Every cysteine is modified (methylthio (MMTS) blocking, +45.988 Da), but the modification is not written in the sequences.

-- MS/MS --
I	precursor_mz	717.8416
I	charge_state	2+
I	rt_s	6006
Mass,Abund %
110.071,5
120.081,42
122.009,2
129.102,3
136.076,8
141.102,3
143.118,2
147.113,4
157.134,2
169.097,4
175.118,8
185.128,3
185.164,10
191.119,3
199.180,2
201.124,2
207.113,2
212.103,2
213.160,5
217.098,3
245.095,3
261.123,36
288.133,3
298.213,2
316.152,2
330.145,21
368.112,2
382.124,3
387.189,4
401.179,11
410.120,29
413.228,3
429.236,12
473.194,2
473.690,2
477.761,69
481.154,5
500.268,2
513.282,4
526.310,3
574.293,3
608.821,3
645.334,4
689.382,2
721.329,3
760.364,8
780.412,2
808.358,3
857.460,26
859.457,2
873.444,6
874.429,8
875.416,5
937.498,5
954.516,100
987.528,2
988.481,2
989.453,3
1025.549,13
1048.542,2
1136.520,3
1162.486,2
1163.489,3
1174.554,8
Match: [Acetyl]-AFCAPPAYLTHR (very strong)
Modifications: acetylation on the N-terminus | Elemental formula: C65H95N17O16S2 | Theoretical neutral mass: 1433.6584 Da | Explained intensity: 71% | Bonds covered: 8 of 11 | From protein: NADH dehydrogenase [ubiquinone] 1 beta subcomplex subunit 9 (Ndufb9, B5DER0) | Position in protein: 2-13 | Species: Rattus norvegicus | Precursor neutral mass: 1433.669 Da
Peak labels:
mz,ion
110.071,immonium H
120.081,immonium F
136.076,immonium Y
141.102,int AP-CO
169.097,int AP
175.118,y1
261.123,b2
368.112,int FCA
382.124,a3
410.120,b3
413.228,y3
429.236,y7²⁺
477.761,y8²⁺
481.154,b4
513.282,y9²⁺
526.310,y4
689.382,y5
857.460,y7
937.498,y8-NH3
954.516,y8
1025.549,y9
1174.554,y10

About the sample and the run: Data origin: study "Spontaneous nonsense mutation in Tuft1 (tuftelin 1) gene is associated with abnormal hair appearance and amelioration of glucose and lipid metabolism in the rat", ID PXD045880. The biological material was derived from Rattus norvegicus. Experimental condition: strain: BXH6 recombinant inbred; material: liver; genotype: wild type. Proteolysis: trypsin. Peptides were fragmented with HCD and the spectra were recorded on Orbitrap Exploris 480.